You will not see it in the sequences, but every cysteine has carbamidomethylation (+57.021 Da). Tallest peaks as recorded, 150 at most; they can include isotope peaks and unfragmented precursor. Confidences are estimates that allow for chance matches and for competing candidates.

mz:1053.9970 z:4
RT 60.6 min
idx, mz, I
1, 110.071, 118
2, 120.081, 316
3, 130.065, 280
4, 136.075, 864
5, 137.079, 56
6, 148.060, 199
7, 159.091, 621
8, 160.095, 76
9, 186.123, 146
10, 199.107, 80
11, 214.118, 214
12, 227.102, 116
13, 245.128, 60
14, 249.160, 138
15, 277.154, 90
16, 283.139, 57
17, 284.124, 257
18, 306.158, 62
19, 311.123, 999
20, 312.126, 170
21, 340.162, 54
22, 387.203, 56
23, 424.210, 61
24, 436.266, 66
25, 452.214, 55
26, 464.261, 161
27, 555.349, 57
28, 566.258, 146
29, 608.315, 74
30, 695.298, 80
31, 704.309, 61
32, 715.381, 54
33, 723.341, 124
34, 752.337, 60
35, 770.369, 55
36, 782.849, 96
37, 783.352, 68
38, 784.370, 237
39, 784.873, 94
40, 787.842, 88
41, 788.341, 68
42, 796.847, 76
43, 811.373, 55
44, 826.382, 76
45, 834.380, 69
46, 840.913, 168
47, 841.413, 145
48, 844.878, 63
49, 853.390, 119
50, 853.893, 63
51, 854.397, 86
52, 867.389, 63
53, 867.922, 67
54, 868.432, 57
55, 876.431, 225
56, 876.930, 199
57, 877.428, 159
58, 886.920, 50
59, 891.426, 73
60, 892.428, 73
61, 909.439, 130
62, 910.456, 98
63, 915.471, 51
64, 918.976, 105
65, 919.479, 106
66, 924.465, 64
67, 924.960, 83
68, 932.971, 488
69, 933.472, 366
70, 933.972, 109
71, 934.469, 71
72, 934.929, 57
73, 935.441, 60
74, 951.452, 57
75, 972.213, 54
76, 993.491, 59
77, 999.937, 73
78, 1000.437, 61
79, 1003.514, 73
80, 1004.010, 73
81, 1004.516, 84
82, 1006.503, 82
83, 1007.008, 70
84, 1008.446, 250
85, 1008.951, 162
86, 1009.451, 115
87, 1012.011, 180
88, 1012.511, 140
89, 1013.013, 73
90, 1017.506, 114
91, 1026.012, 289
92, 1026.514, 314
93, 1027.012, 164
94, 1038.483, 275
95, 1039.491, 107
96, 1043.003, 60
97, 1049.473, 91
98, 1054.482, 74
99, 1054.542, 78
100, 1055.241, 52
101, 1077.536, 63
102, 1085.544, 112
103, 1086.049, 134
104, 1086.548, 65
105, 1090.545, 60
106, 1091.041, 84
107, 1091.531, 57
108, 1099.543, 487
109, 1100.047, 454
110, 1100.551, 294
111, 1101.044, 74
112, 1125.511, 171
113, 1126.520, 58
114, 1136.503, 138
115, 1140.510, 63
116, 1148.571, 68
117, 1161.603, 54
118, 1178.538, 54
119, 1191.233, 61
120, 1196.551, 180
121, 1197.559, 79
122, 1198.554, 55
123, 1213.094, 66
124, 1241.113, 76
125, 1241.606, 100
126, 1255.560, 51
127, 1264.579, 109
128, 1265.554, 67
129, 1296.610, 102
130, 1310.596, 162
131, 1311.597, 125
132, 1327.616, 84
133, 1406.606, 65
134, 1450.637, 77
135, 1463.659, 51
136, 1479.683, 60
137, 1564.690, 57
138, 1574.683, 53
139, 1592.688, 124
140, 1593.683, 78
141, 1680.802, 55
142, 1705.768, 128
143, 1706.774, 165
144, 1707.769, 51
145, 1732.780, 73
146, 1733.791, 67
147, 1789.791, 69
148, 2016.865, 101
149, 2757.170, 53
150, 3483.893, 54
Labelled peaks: 148.060 (y1); 311.123 (y2); 424.210 (y3); 834.380 (y6); 1049.473 (y8); 1136.503 (y9); 1450.637 (y11); 1564.690 (y12); 782.849 (y12 2+); 1732.780 (y14); 1789.791 (y15); 1008.446 (y17 2+); 214.118 (b2); 464.261 (b4); 608.315 (b6); 723.341 (b7); 909.439 (b9); 1038.483 (b10); 1125.511 (b11); 1196.551 (b12); 1310.596 (b13); 784.370 (b15 2+); 1680.802 (b16); 840.913 (b16 2+); 876.431 (b17 2+); 932.971 (b18 2+); 1026.012 (b19 2+); 1099.543 (b20 2+); 1241.113 (b23 2+); 999.937 (y17-NH3 2+); 891.426 (b9-H2O); 1178.538 (b12-H2O); 867.922 (b17-NH3 2+); 924.465 (b18-NH3 2+); 1017.506 (b19-NH3 2+); 1090.545 (b20-H2O 2+); 186.123 (a2); 436.266 (a4); 199.107 (internal PE-CO); 227.102 (internal PE); 245.128 (internal FP); 249.160 (internal IY-CO); 277.154 (internal IY); 283.139 (internal PAN); 284.124 (internal PEG); 340.162 (internal GPAN); 387.203 (internal SWI); 452.214 (internal PEGPA); 566.258 (internal PEGPAN); 110.071 (Imm-H); 120.081 (Imm-F); 136.075 (Imm-Y); 159.091 (Imm-W); 137.079 (Imm-Y 13C); 160.095 (Imm-W 13C); 312.126 (y2 13C); 783.352 (y12 2+ 13C); 784.873 (b15 2+ 13C); 841.413 (b16 2+ 13C); 876.930 (b17 2+ 13C); 877.428 (b17 2+ 13C2); 892.428 (b9-H2O 13C); 924.960 (b18-NH3 2+ 13C); 933.472 (b18 2+ 13C); 933.972 (b18 2+ 13C2); 934.469 (b18 2+ 13C3); 1000.437 (y17-NH3 2+ 13C); 1008.951 (y17 2+ 13C); 1009.451 (y17 2+ 13C2); 1026.514 (b19 2+ 13C); 1027.012 (b19 2+ 13C2); 1039.491 (b10 13C); 1091.041 (b20-H2O 2+ 13C); 1100.047 (b20 2+ 13C); 1100.551 (b20 2+ 13C2); 1101.044 (b20 2+ 13C3); 1126.520 (b11 13C); 1197.559 (b12 13C); 1198.554 (b12 13C2); 1241.606 (b23 2+ 13C); 1311.597 (b13 13C); 1733.791 (y14 13C)
Plausible peptides: {"NVIHGSDSVESANKEIALWFPEGPANWQSSQHSWIYE": "high, 99%"}
Formula: C190H270N50O60; Calculated monoisotopic mass: 4211.9613 Da; Mass error: -0.6 ppm; Matched intensity: 71%

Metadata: Conditions of this sample: organism: Glycine max; material: soybean protein isolate; extract: alkaline extraction, acid precipitation, soluble at pH 7.2, ultrafiltration 3 kDa. The proteins underwent trypsin digestion. Instrument: Orbitrap Exploris 480, HCD.